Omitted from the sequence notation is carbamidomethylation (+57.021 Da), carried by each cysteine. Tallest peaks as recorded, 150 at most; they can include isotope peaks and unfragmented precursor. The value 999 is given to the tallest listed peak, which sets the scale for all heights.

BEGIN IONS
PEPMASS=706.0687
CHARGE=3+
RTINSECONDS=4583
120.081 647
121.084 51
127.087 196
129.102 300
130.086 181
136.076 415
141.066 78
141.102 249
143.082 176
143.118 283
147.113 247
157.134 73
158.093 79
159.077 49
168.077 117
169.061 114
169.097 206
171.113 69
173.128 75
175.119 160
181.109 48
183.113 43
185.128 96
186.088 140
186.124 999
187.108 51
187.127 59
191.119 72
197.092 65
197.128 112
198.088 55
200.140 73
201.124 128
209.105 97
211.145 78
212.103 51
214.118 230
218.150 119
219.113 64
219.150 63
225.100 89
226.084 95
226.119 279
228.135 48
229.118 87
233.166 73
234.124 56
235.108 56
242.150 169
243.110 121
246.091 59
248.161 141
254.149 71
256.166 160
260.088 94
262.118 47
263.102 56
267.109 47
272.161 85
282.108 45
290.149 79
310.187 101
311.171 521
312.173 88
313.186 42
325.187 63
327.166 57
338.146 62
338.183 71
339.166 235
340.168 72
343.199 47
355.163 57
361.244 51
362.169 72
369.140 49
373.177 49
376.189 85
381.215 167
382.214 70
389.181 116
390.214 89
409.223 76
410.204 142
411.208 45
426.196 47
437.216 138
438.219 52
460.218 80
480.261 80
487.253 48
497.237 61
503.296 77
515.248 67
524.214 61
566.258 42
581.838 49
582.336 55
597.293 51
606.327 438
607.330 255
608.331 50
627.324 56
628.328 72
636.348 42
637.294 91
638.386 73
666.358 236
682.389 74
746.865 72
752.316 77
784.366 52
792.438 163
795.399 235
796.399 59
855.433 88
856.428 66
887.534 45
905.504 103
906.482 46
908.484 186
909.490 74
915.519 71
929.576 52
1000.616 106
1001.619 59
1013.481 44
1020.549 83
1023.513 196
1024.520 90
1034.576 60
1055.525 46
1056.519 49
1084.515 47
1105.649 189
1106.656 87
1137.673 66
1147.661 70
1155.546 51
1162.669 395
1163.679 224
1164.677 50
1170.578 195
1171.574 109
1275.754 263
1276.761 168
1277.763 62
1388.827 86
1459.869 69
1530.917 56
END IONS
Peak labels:
y1-H2O	129.102
y1-NH3	130.086
y1	147.113
a2	186.124
a2 isotope	187.127
b2-NH3	197.092
b2	214.118
y2	248.161
int SIA-H2O	254.149
int IAA	256.166
int GDS	260.088
int SIA	272.161
int GPLG	325.187
int SIAA	343.199
y3	361.244
b4-NH3	369.140
y11^2+	581.838
y11^2+ isotope	582.336
y12^2+	638.386
y6	682.389
y10	1105.649
y10 isotope	1106.656
y11	1162.669
y11 isotope	1163.679
y11 2nd isotope	1164.677
y12	1275.754
y12 isotope	1276.761
y12 2nd isotope	1277.763
y13	1388.827
y14	1459.869
y15	1530.917
Peptide matches:
1) NVGDSIAAILGPLGRPSHITK: 99%
Molecular formula: C93H158N28O28 | Calculated monoisotopic mass: 2115.1800 Da | Mass error: +2.0 ppm | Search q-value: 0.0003 | Source protein: Oxidoreductase, NAD-binding (TDE_0408, Q73QN5) | Residues: 78-98 | Taxon: Treponema denticola | Order not fixed by the main ion series: N1-V2, G3-I6, P12-R15, P16-H18
Apparently also in the isolation window: MNFDLGVNLAYR, 2+, precursor 706.85. Ions: y1 175.119, b2 246.091, y2 338.183, y3 409.223, y5 636.348, y7 792.438, y9 1020.549

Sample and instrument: The sample material stems from Treponema denticola ATCC 35405. Experimental condition: strain: ATCC 35405. Digestion was done with trypsin. Data were collected with HCD fragmentation on Q Exactive.